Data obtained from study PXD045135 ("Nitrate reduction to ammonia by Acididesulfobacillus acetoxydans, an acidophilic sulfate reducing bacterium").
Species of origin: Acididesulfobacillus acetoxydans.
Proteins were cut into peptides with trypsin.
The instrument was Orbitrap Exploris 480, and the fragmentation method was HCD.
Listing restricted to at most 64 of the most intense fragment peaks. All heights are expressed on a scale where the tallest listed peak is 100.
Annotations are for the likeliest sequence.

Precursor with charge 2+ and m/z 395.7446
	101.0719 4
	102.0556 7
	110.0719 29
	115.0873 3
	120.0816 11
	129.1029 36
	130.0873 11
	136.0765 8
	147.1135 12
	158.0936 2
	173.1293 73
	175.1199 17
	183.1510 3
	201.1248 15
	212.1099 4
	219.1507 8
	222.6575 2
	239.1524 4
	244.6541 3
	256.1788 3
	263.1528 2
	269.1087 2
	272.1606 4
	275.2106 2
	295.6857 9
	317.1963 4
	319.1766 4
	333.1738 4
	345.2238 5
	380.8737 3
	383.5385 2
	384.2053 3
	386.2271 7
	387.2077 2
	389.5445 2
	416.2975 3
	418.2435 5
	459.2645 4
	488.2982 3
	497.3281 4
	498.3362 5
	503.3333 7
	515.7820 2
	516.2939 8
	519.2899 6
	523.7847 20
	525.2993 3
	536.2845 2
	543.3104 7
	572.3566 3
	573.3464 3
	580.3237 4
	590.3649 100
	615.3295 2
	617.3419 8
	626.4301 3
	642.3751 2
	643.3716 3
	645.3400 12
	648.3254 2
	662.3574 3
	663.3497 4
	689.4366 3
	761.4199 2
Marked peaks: y1 +R = 175.1199, y3 +IK = 416.2975, y4 +S = 503.3333, y5 +S = 590.3649, y5^2 = 295.6857, y6 +V = 689.4366, y6^2 = 345.2238, b2 +TV = 201.1248, y1-NH3 = 158.0936, y5-H2O = 572.3566, y5-NH3 = 573.3464, a2 = 173.1293
Peptide matches:
  TVSSIKR (confidence 0.99)
Chemical formula: C33H63N11O11
Calculated mass: 789.4709 Da
Mass error: +4.8 ppm
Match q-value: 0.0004
Taxon: Acididesulfobacillus acetoxydans
Neutral mass: 789.475 Da
Order taken from the database: I5-K6